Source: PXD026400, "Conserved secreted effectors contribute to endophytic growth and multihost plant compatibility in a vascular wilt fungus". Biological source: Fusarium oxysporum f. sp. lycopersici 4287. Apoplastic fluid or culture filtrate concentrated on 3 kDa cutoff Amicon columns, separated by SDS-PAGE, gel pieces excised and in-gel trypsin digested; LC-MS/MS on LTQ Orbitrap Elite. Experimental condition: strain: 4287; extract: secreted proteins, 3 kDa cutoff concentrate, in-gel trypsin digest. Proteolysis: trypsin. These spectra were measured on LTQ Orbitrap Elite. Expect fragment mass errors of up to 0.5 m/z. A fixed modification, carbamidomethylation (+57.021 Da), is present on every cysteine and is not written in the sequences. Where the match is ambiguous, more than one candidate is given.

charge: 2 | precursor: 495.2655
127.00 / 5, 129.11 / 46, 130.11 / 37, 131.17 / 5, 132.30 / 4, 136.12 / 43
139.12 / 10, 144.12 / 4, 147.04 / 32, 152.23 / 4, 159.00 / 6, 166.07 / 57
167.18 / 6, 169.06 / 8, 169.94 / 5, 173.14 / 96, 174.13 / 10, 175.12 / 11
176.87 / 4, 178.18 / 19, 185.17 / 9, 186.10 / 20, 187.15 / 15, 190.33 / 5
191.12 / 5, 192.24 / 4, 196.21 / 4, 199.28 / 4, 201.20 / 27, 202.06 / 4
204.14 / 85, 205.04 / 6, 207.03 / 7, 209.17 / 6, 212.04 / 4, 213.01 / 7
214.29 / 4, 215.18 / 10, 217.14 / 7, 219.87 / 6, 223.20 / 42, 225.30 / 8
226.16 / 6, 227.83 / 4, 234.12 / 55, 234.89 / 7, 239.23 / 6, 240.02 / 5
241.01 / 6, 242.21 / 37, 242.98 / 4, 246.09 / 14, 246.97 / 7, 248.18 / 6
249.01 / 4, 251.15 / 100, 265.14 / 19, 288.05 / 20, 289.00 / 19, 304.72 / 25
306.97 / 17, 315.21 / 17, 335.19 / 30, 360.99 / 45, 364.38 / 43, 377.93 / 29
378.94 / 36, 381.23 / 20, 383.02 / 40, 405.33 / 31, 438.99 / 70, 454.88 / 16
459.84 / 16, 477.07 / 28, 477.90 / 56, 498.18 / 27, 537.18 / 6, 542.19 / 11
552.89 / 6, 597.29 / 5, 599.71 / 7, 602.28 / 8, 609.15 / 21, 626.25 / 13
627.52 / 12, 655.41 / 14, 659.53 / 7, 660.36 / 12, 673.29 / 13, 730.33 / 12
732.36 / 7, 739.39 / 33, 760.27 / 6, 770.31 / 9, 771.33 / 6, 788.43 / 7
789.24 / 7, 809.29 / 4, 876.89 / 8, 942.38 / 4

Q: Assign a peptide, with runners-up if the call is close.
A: LHIQYMGK
Confidence: high
Other possibilities: none

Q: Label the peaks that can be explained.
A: 129.11 = y1-H2O, 136.12 = imm. Y, 147.04 = y1, 186.10 = y2-H2O, 204.14 = y2, 223.20 = a2, 251.15 = b2, 335.19 = y3, 364.38 = b3, 438.99 = y7(2+), 498.18 = y4, 626.25 = y5, 655.41 = b5, 739.39 = y6

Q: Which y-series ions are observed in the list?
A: y1, y2, y3, y4, y5, y6 and y7.

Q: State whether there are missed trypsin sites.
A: No, none.

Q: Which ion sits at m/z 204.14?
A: The signal at m/z 204.14 is annotated y2: the last 2 residues (GK), charge 1+.